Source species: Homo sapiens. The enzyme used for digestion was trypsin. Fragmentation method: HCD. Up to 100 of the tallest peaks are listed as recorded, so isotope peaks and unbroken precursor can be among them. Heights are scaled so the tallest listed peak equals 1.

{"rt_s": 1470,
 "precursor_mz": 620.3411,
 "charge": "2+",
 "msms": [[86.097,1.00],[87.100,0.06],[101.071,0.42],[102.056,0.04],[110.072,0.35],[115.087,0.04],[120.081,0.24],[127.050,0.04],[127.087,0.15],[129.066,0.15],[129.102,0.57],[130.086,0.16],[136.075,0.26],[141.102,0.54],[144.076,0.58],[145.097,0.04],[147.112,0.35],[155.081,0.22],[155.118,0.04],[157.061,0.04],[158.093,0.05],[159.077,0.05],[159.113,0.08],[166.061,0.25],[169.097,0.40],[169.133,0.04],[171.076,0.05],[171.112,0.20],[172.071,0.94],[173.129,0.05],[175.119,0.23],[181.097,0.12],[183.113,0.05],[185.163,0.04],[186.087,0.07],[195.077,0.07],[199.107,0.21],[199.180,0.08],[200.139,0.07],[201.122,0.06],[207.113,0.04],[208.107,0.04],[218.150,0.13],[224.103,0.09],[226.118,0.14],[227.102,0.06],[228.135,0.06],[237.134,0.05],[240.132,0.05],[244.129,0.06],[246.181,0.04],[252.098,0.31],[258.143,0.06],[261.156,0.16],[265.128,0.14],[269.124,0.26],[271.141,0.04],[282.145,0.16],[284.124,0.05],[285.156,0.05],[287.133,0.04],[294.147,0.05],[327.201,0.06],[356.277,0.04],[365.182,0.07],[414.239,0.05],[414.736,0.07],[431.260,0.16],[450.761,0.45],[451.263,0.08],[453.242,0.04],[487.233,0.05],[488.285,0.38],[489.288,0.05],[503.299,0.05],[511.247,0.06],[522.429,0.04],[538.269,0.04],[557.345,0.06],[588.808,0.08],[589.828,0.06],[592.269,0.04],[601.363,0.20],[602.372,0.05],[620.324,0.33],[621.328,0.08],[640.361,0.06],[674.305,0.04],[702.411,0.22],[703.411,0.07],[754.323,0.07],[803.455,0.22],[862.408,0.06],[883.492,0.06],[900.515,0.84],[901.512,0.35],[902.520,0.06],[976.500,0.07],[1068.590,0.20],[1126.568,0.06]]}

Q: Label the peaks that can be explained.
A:
- y1, 147.112
- y2, 261.156
- y4, 431.260
- y5, 488.285
- y6, 601.363
- y7, 702.411
- y8, 803.455
- y9, 900.515
- y9^2, 450.761
- y11, 1068.590
- b1, 172.071
- b2, 269.124
- b5, 538.269
- y1-H2O, 129.102
- y1-NH3, 130.086
- y2-NH3, 244.129
- y4-NH3, 414.239
- y9-NH3, 883.492
- b2-NH3, 252.098
- a1, 144.076
- int. PA-CO, 141.102
- int. PA, 169.097
- int. IG, 171.112
- int. PT-H2O, 181.097
- int. PT, 199.107
- int. LN-CO, 200.139
- int. LN, 228.135
- int. GLN, 285.156
- imm(L/I), 86.097
- imm(Q), 101.071
- imm(L/I) 13C, 87.100
- y9^2 13C, 451.263
- y5 13C, 489.288
- y6 13C, 602.372
- y7 13C, 703.411
- y9 13C, 901.512
- y9 13C2, 902.520

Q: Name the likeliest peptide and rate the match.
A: [+43.0058]-QPAPTTIGGLNK, high, 99%

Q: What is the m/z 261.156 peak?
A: The peak at m/z 261.156 belongs to y2, i.e. the last 2 residues (NK), charge 1+.

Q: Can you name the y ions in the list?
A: y1, y2, y4, y5, y6, y7, y8, y9 and y11.